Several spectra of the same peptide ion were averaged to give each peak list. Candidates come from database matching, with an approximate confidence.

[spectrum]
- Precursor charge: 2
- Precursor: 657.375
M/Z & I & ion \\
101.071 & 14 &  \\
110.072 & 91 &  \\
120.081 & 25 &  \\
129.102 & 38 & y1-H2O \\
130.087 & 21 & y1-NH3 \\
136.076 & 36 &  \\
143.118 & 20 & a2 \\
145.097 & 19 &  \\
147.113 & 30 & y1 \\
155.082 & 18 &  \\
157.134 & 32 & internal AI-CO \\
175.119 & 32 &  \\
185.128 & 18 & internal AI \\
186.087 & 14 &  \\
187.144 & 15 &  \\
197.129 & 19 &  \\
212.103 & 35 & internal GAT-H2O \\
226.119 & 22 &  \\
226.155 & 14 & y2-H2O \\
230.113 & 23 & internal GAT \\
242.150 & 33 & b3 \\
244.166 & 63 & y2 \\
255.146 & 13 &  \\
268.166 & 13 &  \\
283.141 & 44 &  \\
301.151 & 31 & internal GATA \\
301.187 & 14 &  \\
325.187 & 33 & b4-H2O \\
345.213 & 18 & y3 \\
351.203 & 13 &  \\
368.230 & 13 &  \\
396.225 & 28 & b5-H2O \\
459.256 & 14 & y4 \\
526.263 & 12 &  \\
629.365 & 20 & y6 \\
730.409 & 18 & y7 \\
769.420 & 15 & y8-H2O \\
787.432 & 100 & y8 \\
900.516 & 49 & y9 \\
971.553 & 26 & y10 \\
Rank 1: LGATAIGTGLNTPK
Match confidence: 0.99
Other candidates: none close
Modified residues: none
Chemical formula: C57H100N16O19
Calculated monoisotopic mass: 1312.7351 Da
Intensity explained: 61%
Backbone bonds with an ion: 10 of 13
Stretches of unproven order: L1-A3, G9-L10

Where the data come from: Biological source: Escherichia coli. The fragments were produced by HCD.